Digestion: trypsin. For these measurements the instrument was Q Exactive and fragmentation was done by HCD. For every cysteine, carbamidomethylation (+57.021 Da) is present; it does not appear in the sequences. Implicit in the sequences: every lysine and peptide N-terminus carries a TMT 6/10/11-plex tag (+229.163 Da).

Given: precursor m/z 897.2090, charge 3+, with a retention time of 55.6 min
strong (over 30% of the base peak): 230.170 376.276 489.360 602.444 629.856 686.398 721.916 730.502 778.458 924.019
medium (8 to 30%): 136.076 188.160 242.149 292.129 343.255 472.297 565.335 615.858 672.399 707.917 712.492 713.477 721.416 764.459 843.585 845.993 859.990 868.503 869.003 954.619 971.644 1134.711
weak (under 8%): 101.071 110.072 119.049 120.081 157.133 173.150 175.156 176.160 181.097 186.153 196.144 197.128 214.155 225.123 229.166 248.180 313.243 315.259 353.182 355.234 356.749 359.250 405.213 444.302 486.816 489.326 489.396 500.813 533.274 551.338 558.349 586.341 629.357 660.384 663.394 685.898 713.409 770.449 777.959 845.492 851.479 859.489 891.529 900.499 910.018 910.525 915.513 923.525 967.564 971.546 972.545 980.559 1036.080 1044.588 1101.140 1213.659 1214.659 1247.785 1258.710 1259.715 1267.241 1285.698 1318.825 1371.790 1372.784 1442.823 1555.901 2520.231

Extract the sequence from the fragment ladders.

At charge 3+, a precursor m/z of 897.2090 gives a neutral mass of 2688.605 Da.

In the y series, reading runs from the C-terminus and begins at water plus a proton (19.018):
y1 376.276: +357.258 = K(+229.16)
y2 489.360: +113.084 = L/I
y3 602.444: +113.084 = L/I
y4 730.502: +128.058 = Q
y5 843.585: +113.083 = L/I
y6 971.644: +128.059 = Q
y7 1134.711: +163.067 = Y
y8 1247.785: +113.074 = L/I
y9 1318.825: +71.040 = A
From the end of the y ladder to the whole peptide (MH+): 1370.79 = a stretch that the mass alone does not identify

b series | from N-terminus | start H+ (1.007):
b1 343.255: +342.248 = L/I with the terminal +229.16
b2 472.297: +129.042 = E
b3 586.341: +114.044 = N
b(n) 1258.710: +672.369 = a stretch that the mass alone does not identify
b(n) 1371.790: +113.080 = L/I
b(n) 1442.823: +71.033 = A
b(n) 1555.901: +113.078 = L/I

Combined: LEN{672.369}LALYQLQLLK. These steps give only the mass of each gap. L = Leu or Ile.

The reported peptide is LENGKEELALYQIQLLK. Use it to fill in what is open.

The gap of 672.369 is GK(+229.16)EE, calculated 672.365.
Its calculated mass is 2688.603 Da, and the precursor gives 2688.605.

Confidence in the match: 0.99
Marked peaks: {"101.07": "Q immonium", "136.08": "Y immonium", "214.16": "QI-CO internal", "230.17": "tag ion", "242.15": "QI internal", "292.13": "YQ internal", "315.26": "a1", "343.26": "b1", "355.23": "IQL internal", "359.25": "y1-NH3", "376.28": "y1", "405.21": "LYQ internal", "444.30": "a2", "472.30": "b2", "489.36": "y2", "500.81": "b5++", "533.27": "YQIQ internal", "558.35": "a3", "565.34": "b6++", "586.34": "b3", "602.44": "y3", "629.86": "b7++", "686.40": "b8++", "712.49": "y4-H2O", "713.41": "b9-NH3++", "713.48": "y4-NH3", "721.92": "b9++", "730.50": "y4", "778.46": "b10++", "843.59": "y5", "851.48": "b11-NH3++", "859.99": "b11++", "891.53": "parent-NH3+++", "915.51": "b12-NH3++", "924.02": "b12++", "954.62": "y6-NH3", "971.64": "y6", "980.56": "b13++", "1036.08": "b14-NH3++", "1044.59": "b14++", "1101.14": "b15++", "1134.71": "y7", "1247.79": "y8", "1258.71": "b7", "1259.72": "b7 13C", "1318.83": "y9", "1371.79": "b8", "1372.78": "b8 13C", "1442.82": "b9", "1555.90": "b10"}